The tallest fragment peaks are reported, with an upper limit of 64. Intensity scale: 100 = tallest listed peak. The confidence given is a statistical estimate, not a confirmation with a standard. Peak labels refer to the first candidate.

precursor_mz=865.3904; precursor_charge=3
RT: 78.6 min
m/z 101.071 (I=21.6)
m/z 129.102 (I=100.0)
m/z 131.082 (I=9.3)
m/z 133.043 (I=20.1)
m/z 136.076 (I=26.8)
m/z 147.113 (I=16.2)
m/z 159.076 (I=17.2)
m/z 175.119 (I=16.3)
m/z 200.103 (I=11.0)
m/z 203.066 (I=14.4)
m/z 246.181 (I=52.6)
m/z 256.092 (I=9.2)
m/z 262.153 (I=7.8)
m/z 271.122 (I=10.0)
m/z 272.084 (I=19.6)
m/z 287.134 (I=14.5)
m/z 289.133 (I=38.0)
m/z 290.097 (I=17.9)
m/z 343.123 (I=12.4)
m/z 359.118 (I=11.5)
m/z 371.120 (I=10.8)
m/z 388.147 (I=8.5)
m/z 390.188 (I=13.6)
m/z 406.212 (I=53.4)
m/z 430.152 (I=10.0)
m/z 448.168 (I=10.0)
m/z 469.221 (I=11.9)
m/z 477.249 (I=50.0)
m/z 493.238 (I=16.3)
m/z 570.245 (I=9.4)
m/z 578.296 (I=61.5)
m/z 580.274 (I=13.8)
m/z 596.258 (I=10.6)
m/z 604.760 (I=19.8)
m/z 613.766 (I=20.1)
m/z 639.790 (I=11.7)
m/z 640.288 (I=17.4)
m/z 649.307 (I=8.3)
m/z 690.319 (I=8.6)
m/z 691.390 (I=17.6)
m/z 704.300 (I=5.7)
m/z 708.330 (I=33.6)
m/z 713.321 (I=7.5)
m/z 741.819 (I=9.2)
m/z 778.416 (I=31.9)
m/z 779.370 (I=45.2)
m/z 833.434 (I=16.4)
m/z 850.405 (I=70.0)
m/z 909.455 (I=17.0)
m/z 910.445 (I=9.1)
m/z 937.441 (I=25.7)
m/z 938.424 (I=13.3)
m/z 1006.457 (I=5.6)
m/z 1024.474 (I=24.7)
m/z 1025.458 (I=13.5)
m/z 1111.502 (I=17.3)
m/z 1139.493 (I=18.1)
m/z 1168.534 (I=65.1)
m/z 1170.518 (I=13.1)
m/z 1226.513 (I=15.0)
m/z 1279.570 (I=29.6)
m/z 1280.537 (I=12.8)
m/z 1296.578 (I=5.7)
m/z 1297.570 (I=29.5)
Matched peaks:
  101.071 imm(Q)
  131.082 internal-AS-28
  133.043 imm(C(cam))
  136.076 imm(Y)
  159.076 internal-AS
  200.103 internal-QA
  203.066 internal-SD
  246.181 y2
  287.134 internal-SQA
  289.133 internal-C[+57.0215]K
  290.097 internal-SSD
  388.147 internal-QGSD
  390.188 b8^2
  406.212 y3
  469.221 b10^2
  477.249 y4
  493.238 b5
  570.245 b12^2
  578.296 y5
  580.274 b6
  604.760 b13-18^2
  613.766 b13^2
  639.790 y12-18^2
  640.288 b14-18^2
  690.319 b7-18
  691.390 y6
  704.300 b15-18^2
  708.330 b7
  713.321 b15^2
  741.819 b16^2
  778.416 y7
  779.370 b8
  850.405 b9
  909.455 y8
  937.441 b10
  1006.457 b11-18
  1024.474 b11
  1111.502 y10
  1139.493 b12
  1168.534 y11
  1226.513 b13
  1279.570 b14-18
  1280.537 b14-17
  1296.578 y12
  1297.570 b14
Possible peptides:
1. KGGSYSQAASSDSAQGSDMSLTAC[+57.0215]KV via the M+1 peak [0.90]
Bond coverage: 19 of 25

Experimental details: The sample was taken from Homo sapiens. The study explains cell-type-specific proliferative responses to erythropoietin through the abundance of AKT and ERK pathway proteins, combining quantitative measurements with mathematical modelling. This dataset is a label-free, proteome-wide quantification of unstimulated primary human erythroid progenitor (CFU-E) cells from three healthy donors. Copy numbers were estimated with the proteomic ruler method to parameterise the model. The sample: strain: primary erythroid progenitor (CFU-E) cells; material: whole cell lysate; clinical group: healthy donor; treatment: unstimulated, growth factor deprived; method: label-free LC-MS/MS, Q Exactive. The experiment used HCD for fragmentation.